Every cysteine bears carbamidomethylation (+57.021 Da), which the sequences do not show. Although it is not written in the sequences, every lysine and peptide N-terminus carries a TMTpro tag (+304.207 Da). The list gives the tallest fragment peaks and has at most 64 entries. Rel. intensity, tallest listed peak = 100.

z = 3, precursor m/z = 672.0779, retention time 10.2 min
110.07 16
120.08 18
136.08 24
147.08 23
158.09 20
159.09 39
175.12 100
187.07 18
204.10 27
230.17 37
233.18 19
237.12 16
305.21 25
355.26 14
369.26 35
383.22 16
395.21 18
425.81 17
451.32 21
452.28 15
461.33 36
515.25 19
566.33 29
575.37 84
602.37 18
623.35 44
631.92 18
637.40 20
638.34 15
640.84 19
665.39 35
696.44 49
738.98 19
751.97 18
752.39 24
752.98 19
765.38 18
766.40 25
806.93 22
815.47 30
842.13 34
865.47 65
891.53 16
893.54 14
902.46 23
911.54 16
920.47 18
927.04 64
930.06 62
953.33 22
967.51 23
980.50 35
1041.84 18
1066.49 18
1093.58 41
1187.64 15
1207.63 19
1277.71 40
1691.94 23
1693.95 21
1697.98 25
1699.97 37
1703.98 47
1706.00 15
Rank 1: KLALDIEIATYR (confidence 65%); KLALDLEIATYR (confidence 35%)
I/L variants: identical fragment masses.
Peak identities, assuming the first: {"175.12": "y1", "575.37": "b5²⁺", "865.47": "y7", "696.44": "b7²⁺", "623.35": "y5", "1093.58": "y9", "1277.71": "y11", "369.26": "b1²⁺", "980.50": "y8", "305.21": "tag ion", "136.08": "Imm-Y", "752.39": "y6", "158.09": "y1-NH3", "752.98": "b8²⁺", "631.92": "b6²⁺", "425.81": "b2²⁺", "911.54": "b11-H2O²⁺"}

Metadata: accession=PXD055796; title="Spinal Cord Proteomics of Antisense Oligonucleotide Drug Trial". Derived from Homo sapiens. Urea lysis, LysC/trypsin digestion, HLB desalting, TMT labelling with a pooled internal standard per batch, high-pH reversed-phase offline fractionation, nano C18 180-min gradient, data-dependent HCD MS/MS on Orbitrap Astral. Conditions of this sample: run type: fraction series; material: spinal cord tissue; extract: high-pH reversed-phase peptide fraction; fraction: 86. The peptides result from digestion with trypsin. The measurements used Orbitrap Astral as the mass spectrometer and HCD for fragmentation.